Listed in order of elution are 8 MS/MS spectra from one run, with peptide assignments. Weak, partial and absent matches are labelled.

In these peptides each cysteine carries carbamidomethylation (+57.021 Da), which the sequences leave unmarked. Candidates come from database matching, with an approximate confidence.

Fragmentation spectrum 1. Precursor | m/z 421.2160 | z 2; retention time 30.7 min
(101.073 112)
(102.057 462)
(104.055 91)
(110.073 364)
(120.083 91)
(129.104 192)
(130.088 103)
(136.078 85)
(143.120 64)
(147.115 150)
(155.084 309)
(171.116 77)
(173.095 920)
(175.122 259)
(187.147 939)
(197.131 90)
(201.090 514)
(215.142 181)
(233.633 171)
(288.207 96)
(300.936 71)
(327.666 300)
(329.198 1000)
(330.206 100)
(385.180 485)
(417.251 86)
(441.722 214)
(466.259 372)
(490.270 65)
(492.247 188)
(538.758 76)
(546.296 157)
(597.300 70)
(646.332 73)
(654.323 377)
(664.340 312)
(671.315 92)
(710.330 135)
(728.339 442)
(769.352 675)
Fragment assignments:
147.12 → y1 +K
671.32 → y5
728.34 → y6 +G
171.12 → b2 +IG
130.09 → y1-NH3
710.33 → y6-H2O
143.12 → a2
104.06 → M immonium
120.08 → F immonium
Ranking:
  IGTM[Oxidation]FEK (high)
Chemical formula: C37H60N8O12S
Monoisotopic mass: 840.4051 Da
Explained intensity: 12%
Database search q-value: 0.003
Protein: Glycine--tRNA ligase beta subunit (glyS, A0AAW8RCC2)

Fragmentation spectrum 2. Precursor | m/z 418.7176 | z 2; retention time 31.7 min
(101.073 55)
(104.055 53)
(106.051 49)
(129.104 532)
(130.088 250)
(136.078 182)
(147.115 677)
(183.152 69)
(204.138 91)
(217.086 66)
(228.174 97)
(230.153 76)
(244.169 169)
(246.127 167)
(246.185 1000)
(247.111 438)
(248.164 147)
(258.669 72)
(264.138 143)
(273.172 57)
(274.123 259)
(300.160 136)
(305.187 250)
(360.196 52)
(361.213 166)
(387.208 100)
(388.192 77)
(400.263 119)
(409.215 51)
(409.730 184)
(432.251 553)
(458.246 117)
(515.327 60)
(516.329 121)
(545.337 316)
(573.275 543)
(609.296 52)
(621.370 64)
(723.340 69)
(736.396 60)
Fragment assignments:
147.12 → y1 +K
409.22 → y3 +FD
609.30 → y5 +AE
723.34 → y6 +N
130.09 → y1-NH3
Ranking:
  INAEFDK (high)
Chemical formula: C37H57N9O13
Monoisotopic mass: 835.4076 Da
Explained intensity: 14%
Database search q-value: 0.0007
Protein: Foldase protein PrsA (prsA, A0AAW8RA13)

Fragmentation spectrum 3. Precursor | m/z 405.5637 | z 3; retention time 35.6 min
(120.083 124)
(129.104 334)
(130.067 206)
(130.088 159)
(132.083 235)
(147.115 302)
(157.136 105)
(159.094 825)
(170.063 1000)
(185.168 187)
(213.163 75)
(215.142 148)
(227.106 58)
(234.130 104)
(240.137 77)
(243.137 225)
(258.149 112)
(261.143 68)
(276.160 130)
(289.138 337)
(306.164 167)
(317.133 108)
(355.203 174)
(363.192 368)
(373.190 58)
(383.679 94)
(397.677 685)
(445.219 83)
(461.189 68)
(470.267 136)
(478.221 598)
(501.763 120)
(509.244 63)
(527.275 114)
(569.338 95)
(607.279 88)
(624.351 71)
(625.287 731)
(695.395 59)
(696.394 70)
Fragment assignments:
147.12 → y1 +K
509.24 → y5
373.19 → y7^2 +HV
445.22 → y9^2 +GS
501.76 → y10^2 +L
213.16 → b2 +VL
129.10 → y1-H2O
130.09 → y1-NH3
185.17 → a2
Ranking:
  VLLGSHVSMSGK (moderate)
  VLIGSHVSMSGK (very low)
The sequence fits with Ile and with Leu.

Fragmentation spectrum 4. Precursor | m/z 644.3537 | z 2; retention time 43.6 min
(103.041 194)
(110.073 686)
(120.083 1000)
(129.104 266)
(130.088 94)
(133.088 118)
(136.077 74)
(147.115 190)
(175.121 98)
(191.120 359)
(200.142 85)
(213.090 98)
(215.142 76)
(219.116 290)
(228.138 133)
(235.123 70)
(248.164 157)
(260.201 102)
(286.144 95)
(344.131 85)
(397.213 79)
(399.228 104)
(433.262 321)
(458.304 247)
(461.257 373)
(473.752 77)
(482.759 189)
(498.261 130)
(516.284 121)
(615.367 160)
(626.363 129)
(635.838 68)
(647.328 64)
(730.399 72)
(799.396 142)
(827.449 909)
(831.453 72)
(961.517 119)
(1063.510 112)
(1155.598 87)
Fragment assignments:
175.12 → y1 +R
615.37 → y5
730.40 → y6 +D
827.45 → y7 +P
482.76 → y8^2 +H
461.26 → b4
473.75 → y8-H2O^2
433.26 → a4
635.84 → precursor-NH3^2
110.07 → H immonium
Ranking:
  [Gln->pyro-Glu]-QIVHPDLNNVR (very high)
Chemical formula: C56H90N18O17
Monoisotopic mass: 1286.6731 Da
Explained intensity: 38%
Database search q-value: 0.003

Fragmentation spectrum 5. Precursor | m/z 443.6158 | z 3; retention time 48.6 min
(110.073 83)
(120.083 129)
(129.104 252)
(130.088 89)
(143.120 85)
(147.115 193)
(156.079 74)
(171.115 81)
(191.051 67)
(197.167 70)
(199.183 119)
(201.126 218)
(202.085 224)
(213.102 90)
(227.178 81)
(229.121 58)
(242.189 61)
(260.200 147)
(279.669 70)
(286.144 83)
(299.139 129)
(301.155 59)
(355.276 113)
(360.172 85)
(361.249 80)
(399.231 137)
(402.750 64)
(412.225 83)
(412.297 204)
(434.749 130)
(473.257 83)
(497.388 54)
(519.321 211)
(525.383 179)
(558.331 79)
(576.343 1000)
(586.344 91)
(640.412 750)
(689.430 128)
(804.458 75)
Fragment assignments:
147.12 → y1 +K
260.20 → y2 +I
361.25 → y3 +T
519.32 → y5 +GT
576.34 → y6 +G
689.43 → y7 +L
804.46 → y8 +D
242.19 → b2 +KL
355.28 → b3 +I
412.30 → b4 +G
525.38 → b5 +I
640.41 → b6 +D
129.10 → y1-H2O
130.09 → y1-NH3
558.33 → y6-H2O
279.67 → y6-H2O^2
497.39 → a5
143.12 → int(IG-CO)
171.12 → int(IG)
199.18 → int(LI-CO)
201.13 → int(ID-CO)
227.18 → int(LI)
229.12 → int(ID)
286.14 → int(GID)
399.23 → int(IGID)
Ranking:
  KLIGIDLGGTTIK (very high)
Chemical formula: C60H109N15O18
Monoisotopic mass: 1327.8075 Da
Explained intensity: 76%
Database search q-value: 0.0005

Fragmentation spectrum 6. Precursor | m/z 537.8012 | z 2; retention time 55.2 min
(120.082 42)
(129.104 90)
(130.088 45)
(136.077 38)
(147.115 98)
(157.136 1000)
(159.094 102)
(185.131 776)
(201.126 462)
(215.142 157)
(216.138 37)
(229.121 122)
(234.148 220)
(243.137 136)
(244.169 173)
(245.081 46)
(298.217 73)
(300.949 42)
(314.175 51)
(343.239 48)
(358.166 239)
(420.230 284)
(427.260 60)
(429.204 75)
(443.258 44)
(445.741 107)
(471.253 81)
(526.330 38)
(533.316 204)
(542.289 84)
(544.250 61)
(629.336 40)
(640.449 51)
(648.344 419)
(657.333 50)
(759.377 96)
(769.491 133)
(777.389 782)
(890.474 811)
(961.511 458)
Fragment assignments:
147.12 → y1 +K
234.15 → y2 +S
420.23 → y3 +W
533.32 → y4 +L
648.34 → y5 +D
777.39 → y6 +E
890.47 → y7 +I
445.74 → y7^2
961.51 → y8 +A
185.13 → b2 +IA
298.22 → b3 +I
427.26 → b4 +E
542.29 → b5 +D
129.10 → y1-H2O
130.09 → y1-NH3
216.14 → y2-H2O
759.38 → y6-H2O
157.14 → a2
201.13 → int(DL-CO)
215.14 → int(IE-CO)
229.12 → int(DL)
243.14 → int(IE)
245.08 → int(ED)
314.18 → int(AIE)
358.17 → int(IED)
429.20 → int(AIED)
471.25 → int(IEDL)
544.25 → int(EDLW)
159.09 → W immonium
Ranking:
  IAIEDLWSK (low)
  LAIEDLWSK (low)
The sequence fits with Ile and with Leu.

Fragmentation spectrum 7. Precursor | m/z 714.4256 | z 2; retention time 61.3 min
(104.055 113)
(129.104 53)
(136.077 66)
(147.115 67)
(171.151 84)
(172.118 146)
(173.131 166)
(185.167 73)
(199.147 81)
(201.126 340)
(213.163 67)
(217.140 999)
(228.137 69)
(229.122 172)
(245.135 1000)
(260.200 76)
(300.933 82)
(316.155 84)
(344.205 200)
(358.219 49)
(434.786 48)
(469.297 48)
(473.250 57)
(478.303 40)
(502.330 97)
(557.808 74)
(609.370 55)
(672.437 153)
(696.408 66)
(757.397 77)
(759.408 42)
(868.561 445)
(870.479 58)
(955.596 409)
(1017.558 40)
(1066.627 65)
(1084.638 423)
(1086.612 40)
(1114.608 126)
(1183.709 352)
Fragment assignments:
147.12 → y1 +K
260.20 → y2 +L
502.33 → y4 +LE
672.44 → y6 +GL
868.56 → y8 +PV
434.79 → y8^2
955.60 → y9 +S
478.30 → y9^2
1084.64 → y10 +E
1183.71 → y11 +V
245.14 → b2 +ML
344.21 → b3 +V
473.25 → b4 +E
129.10 → y1-H2O
469.30 → y9-H2O^2
1066.63 → y10-H2O
217.14 → a2
185.17 → int(LV-CO)
201.13 → int(VE-CO)
213.16 → int(LV)
229.12 → int(VE)
316.16 → int(VES)
609.37 → int(PVGLLE)
104.06 → M immonium
Ranking:
  MLVESPVGLLELK (very high)
Chemical formula: C65H114N14O19S
Monoisotopic mass: 1426.8105 Da
Explained intensity: 81%
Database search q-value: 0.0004

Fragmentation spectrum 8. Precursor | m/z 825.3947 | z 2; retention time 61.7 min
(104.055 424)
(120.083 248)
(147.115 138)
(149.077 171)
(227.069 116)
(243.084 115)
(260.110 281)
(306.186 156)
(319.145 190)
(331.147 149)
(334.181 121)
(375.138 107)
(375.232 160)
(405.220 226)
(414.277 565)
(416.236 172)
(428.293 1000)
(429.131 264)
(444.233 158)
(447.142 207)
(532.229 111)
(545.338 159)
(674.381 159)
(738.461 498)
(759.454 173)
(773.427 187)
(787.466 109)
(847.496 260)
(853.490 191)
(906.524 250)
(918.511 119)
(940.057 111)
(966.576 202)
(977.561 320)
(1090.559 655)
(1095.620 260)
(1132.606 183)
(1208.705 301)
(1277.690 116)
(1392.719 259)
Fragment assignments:
147.12 → y1 +K
375.23 → y3 +VE
545.34 → y5 +GL
674.38 → y6 +E
787.47 → y7 +I
918.51 → y8 +M
1090.56 → y10 +GD
447.14 → b4
227.07 → b2-H2O
429.13 → b4-H2O
104.06 → M immonium
Ranking:
  EDSDIGDMIEGLVEK (very high)
Chemical formula: C68H112N16O29S
Monoisotopic mass: 1648.7502 Da
Explained intensity: 26%
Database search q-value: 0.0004

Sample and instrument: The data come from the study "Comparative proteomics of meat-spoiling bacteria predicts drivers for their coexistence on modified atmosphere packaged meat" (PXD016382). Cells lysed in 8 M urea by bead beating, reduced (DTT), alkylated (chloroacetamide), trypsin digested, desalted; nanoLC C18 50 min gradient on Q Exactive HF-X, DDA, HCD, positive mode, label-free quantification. Conditions of this sample: material: bacterial cells; medium: meat simulation medium; time: exponential growth phase. The digest was prepared with trypsin. Instrument: Q Exactive HF-X (fragmentation by HCD).